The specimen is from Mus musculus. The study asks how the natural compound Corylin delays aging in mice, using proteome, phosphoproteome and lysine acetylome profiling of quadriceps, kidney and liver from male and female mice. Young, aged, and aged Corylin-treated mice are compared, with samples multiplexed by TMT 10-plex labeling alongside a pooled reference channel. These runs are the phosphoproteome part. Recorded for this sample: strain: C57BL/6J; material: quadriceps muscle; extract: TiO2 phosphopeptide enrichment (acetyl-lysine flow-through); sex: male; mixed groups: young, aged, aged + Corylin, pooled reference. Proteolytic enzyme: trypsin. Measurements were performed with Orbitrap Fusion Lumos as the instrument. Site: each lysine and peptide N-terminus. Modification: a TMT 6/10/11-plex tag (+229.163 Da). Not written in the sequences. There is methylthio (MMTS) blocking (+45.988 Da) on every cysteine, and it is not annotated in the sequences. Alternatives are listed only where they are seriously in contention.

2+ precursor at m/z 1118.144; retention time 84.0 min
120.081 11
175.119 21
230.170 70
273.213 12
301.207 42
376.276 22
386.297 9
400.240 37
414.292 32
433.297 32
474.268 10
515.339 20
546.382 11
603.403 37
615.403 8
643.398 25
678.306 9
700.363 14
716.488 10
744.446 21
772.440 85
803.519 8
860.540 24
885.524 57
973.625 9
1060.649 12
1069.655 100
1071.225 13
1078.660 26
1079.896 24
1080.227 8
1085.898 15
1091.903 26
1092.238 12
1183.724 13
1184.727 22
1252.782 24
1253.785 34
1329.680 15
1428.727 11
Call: AITQELPS(+79.97)LLGSIGLGK 99%
Elemental formula: C92[13C]8H174N21[15N]2O31P; Theoretical neutral mass: 2234.2693 Da; Explained intensity: 60%; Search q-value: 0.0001; From protein: Sarcalumenin (Srl, Q7TQ48); Position in protein: 433-449; Organism: Mus musculus; Stretches of unproven order: P7-L9
Fragment ions:
y1: 376.276
y2: 433.297
y3: 546.382
y4: 603.403
y5: 716.488
y6: 803.519
y7: 860.540
y8: 973.625
b1: 301.207
b2: 414.292
b3: 515.339
b4: 643.398
b5: 772.440
b6: 885.524
y11-98: 1252.782
a1: 273.213
a2: 386.297
a4: 615.403
a5: 744.446
whole tag: 230.170
y11-98+i: 1253.785